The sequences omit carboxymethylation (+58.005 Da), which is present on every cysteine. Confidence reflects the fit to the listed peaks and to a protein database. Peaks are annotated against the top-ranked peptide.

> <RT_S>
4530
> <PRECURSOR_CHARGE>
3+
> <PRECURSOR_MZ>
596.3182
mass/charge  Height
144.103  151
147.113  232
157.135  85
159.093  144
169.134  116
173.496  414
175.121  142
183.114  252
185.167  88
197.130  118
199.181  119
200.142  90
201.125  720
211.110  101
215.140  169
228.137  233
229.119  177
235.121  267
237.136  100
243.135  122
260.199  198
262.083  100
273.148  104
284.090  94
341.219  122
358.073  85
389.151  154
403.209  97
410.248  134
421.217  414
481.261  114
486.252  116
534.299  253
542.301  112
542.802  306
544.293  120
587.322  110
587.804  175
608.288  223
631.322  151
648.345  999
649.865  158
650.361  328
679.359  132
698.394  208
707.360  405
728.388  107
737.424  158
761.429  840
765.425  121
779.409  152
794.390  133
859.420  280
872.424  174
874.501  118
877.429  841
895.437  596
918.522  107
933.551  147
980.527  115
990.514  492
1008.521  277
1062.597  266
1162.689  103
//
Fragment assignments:
147.113,y_1 +K
260.199,y_2 +L
421.217,y_3 +C
211.110,y_3^2
534.299,y_4 +I
648.345,y_5 +N
761.429,y_6 +I
874.501,y_7 +I
1062.597,y_9 +ST
649.865,y_11^2 +HV
698.394,y_12^2 +P
229.119,b_2 +EV
631.322,y_5-NH3
608.288,b_5-H2O
707.360,b_6-H2O
794.390,b_7-H2O
895.437,b_8-H2O
1008.521,b_9-H2O
201.125,a_2
197.130,internal TI-H2O
200.142,internal IN-CO
215.140,internal TI
228.137,internal IN
235.121,internal PH
237.136,internal HV
341.219,internal IIN
389.151,internal NIC
Best candidate: EVYPHVSTIINICLK (0.99)
Modified residues: only the fixed ones
Chemical formula: C81H131N19O24S
Calculated mass: 1785.9335 Da
Error: -0.4 ppm
Intensity explained: 54%
Cleavages seen: 11 of 14
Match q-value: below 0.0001
Source protein: Cullin-associated NEDD8-dissociated protein 1 (Cand1, Q6ZQ38)
Location: 289-303
Order taken from the database: E1-V2, H5-V6, S7-T8

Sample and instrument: The sample was obtained from Mus musculus. The sample: material: CD4+ T cells. Proteolytic enzyme: trypsin. Spectra were acquired on Orbitrap Fusion.